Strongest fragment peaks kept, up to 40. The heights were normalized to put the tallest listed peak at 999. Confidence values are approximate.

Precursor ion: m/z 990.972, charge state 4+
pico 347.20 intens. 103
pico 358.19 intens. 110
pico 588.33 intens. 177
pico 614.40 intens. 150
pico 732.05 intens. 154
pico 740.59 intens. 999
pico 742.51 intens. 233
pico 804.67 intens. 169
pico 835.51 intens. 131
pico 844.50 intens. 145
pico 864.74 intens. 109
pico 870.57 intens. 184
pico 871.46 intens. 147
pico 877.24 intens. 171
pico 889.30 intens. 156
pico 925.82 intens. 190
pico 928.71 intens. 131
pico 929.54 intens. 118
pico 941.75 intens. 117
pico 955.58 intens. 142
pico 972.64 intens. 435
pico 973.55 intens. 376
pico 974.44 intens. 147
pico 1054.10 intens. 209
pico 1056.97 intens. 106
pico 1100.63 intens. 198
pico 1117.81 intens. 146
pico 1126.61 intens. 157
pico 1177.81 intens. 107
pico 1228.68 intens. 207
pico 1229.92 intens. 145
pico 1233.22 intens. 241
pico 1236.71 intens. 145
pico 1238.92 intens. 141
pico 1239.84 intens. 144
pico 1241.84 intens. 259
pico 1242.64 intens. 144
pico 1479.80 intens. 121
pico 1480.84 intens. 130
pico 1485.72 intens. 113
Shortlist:
1. FQALQQQQQQQQ[Deamidated]NQQQQNQQPQQQQQQQQNPK	0.20
2. FQALQQQQQQQ[Deamidated]QNQQQQNQQPQQQQQQQQNPK	0.20
3. FQALQQQQQQQQN[Deamidated]QQQQNQQPQQQQQQQQNPK	0.15
4. FQALQQQQQQ[Deamidated]QQNQQQQNQQPQQQQQQQQNPK	0.10
The doubt is over which residue is modified.
Peak labels (first sequence): 347.20 b3, 358.19 y3, 588.33 b5, 614.40 y5, 740.59 y12 2+, 742.51 y6, 804.67 y13 2+, 844.50 b7, 870.57 y7, 928.71 b15 2+, 955.58 b8-NH3, 972.64 b8, 1056.97 b17 2+, 1100.63 b9, 1117.81 y18 2+, 1126.61 y9, 1177.81 b19 2+, 1228.68 b10, 1236.71 y10-H2O, 1238.92 y20 2+, 1241.84 b20 2+, 1479.80 y12, 1480.84 y12 13C, 1485.72 b12

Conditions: The analysed material came from Saccharomyces cerevisiae. The sample: material: Snf2-GFP affinity purification; extract: GFP nanobody pull-down, in-gel trypsin digest. Cleaved with trypsin. Acquisition was done on Orbitrap Fusion. Low-resolution MS/MS; allow 0.5 m/z on fragment masses.